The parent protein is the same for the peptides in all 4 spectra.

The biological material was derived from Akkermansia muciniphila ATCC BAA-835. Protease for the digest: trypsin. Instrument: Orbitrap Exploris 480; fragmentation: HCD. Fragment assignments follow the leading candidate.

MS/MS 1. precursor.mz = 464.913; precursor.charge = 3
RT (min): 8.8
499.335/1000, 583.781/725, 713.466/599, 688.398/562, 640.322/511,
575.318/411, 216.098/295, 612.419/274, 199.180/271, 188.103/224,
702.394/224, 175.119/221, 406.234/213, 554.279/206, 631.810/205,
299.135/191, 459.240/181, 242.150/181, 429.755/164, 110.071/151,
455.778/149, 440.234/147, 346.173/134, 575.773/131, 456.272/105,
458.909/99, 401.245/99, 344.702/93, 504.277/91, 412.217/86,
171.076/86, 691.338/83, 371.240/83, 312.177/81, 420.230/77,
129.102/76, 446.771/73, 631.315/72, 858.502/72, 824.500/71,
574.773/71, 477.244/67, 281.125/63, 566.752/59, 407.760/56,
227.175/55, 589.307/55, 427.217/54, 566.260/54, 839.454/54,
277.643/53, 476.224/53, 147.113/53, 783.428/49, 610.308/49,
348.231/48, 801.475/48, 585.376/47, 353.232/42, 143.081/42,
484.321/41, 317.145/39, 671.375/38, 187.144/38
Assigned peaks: 175.119 is y(1)+ +R | 312.177 is y(2)+ +H | 440.234 is y(3)+ +Q | 554.279 is y(4)+ +N | 277.643 is y(4)++ | 691.338 is y(5)+ +H | 346.173 is y(5)++ | 583.781 is y(9)++ | 640.322 is y(10)++ +I | 427.217 is y(10)+++ | 227.175 is b(2)+ +LI | 702.394 is b(6)+ | 839.454 is b(7)+ +H | 420.230 is b(7)++ | 574.773 is y(9)-H2O++ | 631.315 is y(10)-H2O++ | 631.810 is y(10)-NH3++ | 199.180 is a(2)+ | 458.909 is p-H2O+++ | 459.240 is p-NH3+++ | 476.224 is internal FRGD | 110.071 is imm H
Best hit: LIFRGDHNQHR, 99%
Looks chimeric with: NTTIPVRK (2+), giving 147.113 is y(1)+ | 216.098 is b(2)+ | 317.145 is b(3)+ | 499.335 is y(4)+ | 612.419 is y(5)+ | 713.466 is y(6)+

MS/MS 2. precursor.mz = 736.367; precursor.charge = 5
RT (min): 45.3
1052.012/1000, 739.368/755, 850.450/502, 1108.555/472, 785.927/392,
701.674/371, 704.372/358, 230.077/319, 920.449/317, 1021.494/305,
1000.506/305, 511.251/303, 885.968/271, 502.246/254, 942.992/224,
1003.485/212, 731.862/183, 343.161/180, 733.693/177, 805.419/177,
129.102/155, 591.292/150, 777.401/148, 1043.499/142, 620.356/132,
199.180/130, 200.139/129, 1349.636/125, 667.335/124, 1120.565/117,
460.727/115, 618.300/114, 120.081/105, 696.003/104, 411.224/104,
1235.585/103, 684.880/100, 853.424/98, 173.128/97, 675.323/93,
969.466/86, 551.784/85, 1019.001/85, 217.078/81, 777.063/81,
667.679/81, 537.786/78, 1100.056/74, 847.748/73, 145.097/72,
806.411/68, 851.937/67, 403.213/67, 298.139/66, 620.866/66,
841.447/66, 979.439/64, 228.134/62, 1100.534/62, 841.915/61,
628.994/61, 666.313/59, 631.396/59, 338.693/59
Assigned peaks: 620.356 is y(11)++ | 684.880 is y(12)++ +E | 785.927 is y(14)++ +TT | 850.450 is y(15)++ +E | 885.968 is y(16)++ +A | 942.992 is y(17)++ +N | 628.994 is y(17)+++ | 1000.506 is y(18)++ +D | 667.335 is y(18)+++ | 1052.012 is y(19)++ +C | 701.674 is y(19)+++ | 1108.555 is y(20)++ +I | 739.368 is y(20)+++ | 777.063 is y(21)+++ +I | 853.424 is y(23)+++ +DN | 591.292 is b(5)+ | 704.372 is b(6)+ +L | 805.419 is b(7)+ +T | 403.213 is b(7)++ | 920.449 is b(8)+ +D | 460.727 is b(8)++ | 1021.494 is b(9)+ +T | 511.251 is b(9)++ | 1120.565 is b(10)+ +V | 1235.585 is b(11)+ +D | 618.300 is b(11)++ | 1349.636 is b(12)+ +N | 675.323 is b(12)++ | 731.862 is b(13)++ +I | 841.447 is y(15)-H2O++ | 1043.499 is y(19)-NH3++ | 1003.485 is b(9)-H2O+ | 502.246 is b(9)-H2O++ | 551.784 is b(10)-H2O++ | 666.313 is b(12)-H2O++ | 145.097 is a(2)+ | 200.139 is internal NI-CO | 228.134 is internal NI | 230.077 is internal DN | 343.161 is internal DNI | 120.081 is imm F | 777.401 is y(21)+++ 13C
Best hit: TARDFLTDTVDNIICDNAETTEHMRAIAGKISR, 99%

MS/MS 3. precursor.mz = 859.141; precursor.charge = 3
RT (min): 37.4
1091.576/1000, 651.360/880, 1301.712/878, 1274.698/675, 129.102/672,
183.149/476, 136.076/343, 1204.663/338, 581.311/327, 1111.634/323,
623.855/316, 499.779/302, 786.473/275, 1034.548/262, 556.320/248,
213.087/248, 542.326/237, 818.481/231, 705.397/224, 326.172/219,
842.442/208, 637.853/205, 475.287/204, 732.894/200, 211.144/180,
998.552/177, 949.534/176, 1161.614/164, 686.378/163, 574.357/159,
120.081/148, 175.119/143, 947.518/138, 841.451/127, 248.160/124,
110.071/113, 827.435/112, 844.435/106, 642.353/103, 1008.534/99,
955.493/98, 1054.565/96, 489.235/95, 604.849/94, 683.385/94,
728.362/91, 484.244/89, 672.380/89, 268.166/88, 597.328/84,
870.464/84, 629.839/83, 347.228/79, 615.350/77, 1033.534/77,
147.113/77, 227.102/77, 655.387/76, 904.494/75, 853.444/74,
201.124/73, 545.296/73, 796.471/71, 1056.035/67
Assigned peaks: 147.113 is y(1)+ +K | 248.160 is y(2)+ +T | 347.228 is y(3)+ +V | 475.287 is y(4)+ +Q | 574.357 is y(5)+ +V | 705.397 is y(6)+ +M | 818.481 is y(7)+ +I | 947.518 is y(8)+ +E | 1034.548 is y(9)+ +S | 1091.576 is y(10)+ +G | 1204.663 is y(11)+ +I | 1301.712 is y(12)+ +P | 651.360 is y(12)++ | 732.894 is y(13)++ +Y | 786.473 is b(7)+ | 998.552 is b(9)+ +PD | 499.779 is b(9)++ | 1111.634 is b(10)+ +I | 556.320 is b(10)++ | 1274.698 is b(11)+ +Y | 637.853 is b(11)++ | 686.378 is b(12)++ +P | 129.102 is y(1)-H2O+ | 642.353 is y(12)-H2O++ | 870.464 is b(16)-H2O++ | 183.149 is internal IP-CO | 201.124 is internal VT | 211.144 is internal IP | 213.087 is internal PD | 268.166 is internal PIG | 326.172 is internal DIP | 484.244 is internal PIGSE | 489.235 is internal PDIY | 597.328 is internal PIGSEI | 136.076 is imm Y
Best hit: KITSKDIPDIYPIGSEIMVQVTK, 99%

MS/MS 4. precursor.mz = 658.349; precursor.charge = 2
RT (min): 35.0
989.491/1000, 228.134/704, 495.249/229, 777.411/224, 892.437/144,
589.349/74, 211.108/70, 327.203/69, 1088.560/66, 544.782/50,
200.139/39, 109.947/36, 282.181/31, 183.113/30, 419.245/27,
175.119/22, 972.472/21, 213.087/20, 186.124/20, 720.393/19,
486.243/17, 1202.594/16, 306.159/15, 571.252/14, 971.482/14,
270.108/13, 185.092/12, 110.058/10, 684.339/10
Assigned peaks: 175.119 is y(1)+ +R | 306.159 is y(2)+ +M | 419.245 is y(3)+ +I | 589.349 is y(5)+ +GI | 720.393 is y(6)+ +M | 777.411 is y(7)+ +G | 892.437 is y(8)+ +D | 989.491 is y(9)+ +P | 495.249 is y(9)++ | 1088.560 is y(10)+ +V | 544.782 is y(10)++ | 1202.594 is y(11)+ +N | 228.134 is b(2)+ +LN | 327.203 is b(3)+ +V | 971.482 is y(9)-H2O+ | 972.472 is y(9)-NH3+ | 486.243 is y(9)-H2O++ | 211.108 is b(2)-NH3+ | 200.139 is a(2)+ | 185.092 is internal PD-CO | 213.087 is internal PD | 270.108 is internal PDG | 571.252 is internal PDGMGI
Best hit: LNVPDGMGIIMR, 99%

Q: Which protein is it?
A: Ribonuclease G (Amuc_0541, B2UP09).

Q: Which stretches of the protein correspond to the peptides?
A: KITSKDIPDIYPIGSEIMVQVTK (98-120), LNVPDGMGIIMR (172-183), TARDFLTDTVDNIICDNAETTEHMRAIAGKISR (231-263), LIFRGDHNQHR (485-495).

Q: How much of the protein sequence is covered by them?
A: Coverage by residue: 79 of 515 (15%).